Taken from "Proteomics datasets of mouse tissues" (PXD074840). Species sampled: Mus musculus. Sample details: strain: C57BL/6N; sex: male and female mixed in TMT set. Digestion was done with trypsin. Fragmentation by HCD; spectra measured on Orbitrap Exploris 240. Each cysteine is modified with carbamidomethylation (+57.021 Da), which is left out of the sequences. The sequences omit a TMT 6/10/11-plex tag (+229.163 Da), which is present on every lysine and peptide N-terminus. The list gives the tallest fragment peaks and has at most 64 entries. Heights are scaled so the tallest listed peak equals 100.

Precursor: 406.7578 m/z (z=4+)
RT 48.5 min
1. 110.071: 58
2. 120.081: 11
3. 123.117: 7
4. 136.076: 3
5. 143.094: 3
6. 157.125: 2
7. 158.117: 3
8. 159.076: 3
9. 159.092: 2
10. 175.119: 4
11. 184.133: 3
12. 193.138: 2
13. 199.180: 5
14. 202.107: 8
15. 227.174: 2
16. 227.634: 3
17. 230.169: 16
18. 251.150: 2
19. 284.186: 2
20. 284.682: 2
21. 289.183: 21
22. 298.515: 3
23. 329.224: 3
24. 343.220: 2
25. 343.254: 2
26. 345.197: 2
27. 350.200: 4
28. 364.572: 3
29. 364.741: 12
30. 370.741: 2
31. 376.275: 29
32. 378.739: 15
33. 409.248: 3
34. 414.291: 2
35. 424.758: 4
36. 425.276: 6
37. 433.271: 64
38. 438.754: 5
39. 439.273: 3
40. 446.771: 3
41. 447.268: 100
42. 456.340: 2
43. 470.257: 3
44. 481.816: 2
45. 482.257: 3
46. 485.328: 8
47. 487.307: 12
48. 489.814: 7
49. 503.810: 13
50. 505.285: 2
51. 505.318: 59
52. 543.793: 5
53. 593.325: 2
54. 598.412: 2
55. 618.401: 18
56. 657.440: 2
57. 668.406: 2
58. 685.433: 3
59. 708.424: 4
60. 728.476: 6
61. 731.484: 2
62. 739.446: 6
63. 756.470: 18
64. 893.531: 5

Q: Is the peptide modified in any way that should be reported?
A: No modifications to list.

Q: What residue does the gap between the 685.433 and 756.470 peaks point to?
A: It works out to 71.037, which fits alanine (A) (residue mass 71.037).

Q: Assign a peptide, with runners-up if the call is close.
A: RLWAHLIEK
Confidence in the match: firm, 99%

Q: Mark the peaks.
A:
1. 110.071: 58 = imm H
2. 120.081: 11 = ?
3. 123.117: 7 = ?
4. 136.076: 3 = ?
5. 143.094: 3 = ?
6. 157.125: 2 = ?
7. 158.117: 3 = ?
8. 159.076: 3 = ?
9. 159.092: 2 = imm W
10. 175.119: 4 = ?
11. 184.133: 3 = ?
12. 193.138: 2 = ?
13. 199.180: 5 = LI-CO internal
14. 202.107: 8 = ?
15. 227.174: 2 = LI internal
16. 227.634: 3 = ?
17. 230.169: 16 = tag ion
18. 251.150: 2 = HL internal
19. 284.186: 2 = ?
20. 284.682: 2 = ?
21. 289.183: 21 = ?
22. 298.515: 3 = b(5)+++
23. 329.224: 3 = ?
24. 343.220: 2 = b(3)++
25. 343.254: 2 = ?
26. 345.197: 2 = ?
27. 350.200: 4 = ?
28. 364.572: 3 = ?
29. 364.741: 12 = ?
30. 370.741: 2 = ?
31. 376.275: 29 = y(1)
32. 378.739: 15 = b(4)++
33. 409.248: 3 = ?
34. 414.291: 2 = ?
35. 424.758: 4 = ?
36. 425.276: 6 = ?
37. 433.271: 64 = ?
38. 438.754: 5 = b(5)-NH3++
39. 439.273: 3 = ?
40. 446.771: 3 = ?
41. 447.268: 100 = b(5)++
42. 456.340: 2 = ?
43. 470.257: 3 = ?
44. 481.816: 2 = ?
45. 482.257: 3 = ?
46. 485.328: 8 = ?
47. 487.307: 12 = y(2)-H2O
48. 489.814: 7 = ?
49. 503.810: 13 = b(6)++
50. 505.285: 2 = ?
51. 505.318: 59 = y(2)
52. 543.793: 5 = ?
53. 593.325: 2 = ?
54. 598.412: 2 = ?
55. 618.401: 18 = y(3)
56. 657.440: 2 = a(3)
57. 668.406: 2 = b(3)-NH3
58. 685.433: 3 = b(3)
59. 708.424: 4 = ?
60. 728.476: 6 = a(4)
61. 731.484: 2 = y(4)
62. 739.446: 6 = b(4)-NH3
63. 756.470: 18 = b(4)
64. 893.531: 5 = b(5)